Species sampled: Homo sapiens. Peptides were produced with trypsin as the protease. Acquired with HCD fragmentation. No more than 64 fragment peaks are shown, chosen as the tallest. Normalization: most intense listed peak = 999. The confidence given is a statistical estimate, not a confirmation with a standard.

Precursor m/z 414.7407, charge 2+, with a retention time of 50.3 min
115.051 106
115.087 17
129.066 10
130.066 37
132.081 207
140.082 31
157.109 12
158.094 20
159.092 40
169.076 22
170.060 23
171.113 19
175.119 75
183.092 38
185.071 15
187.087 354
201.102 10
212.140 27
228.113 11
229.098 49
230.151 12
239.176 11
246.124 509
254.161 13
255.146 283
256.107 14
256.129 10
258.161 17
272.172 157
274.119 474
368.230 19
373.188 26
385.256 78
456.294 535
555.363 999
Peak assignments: y1 at 175.119; y2 at 272.172; y3 at 385.256; y4 at 456.294; y5 at 555.363; b2 at 274.119; b3 at 373.188; y1-H2O at 157.109; y1-NH3 at 158.094; y2-H2O at 254.161; y2-NH3 at 255.146; y3-NH3 at 368.230; b2-H2O at 256.107; a2 at 246.124; VA internal at 171.113; imm. W at 159.092
Rank 1: SWVAIPR 99%
Modifications: none | Mass error: +1.8 ppm | Cleavages seen: 5 of 6 | Protein's organism: Homo sapiens | Precursor neutral mass: 827.467 Da | Order not shown by the fragments: S1-W2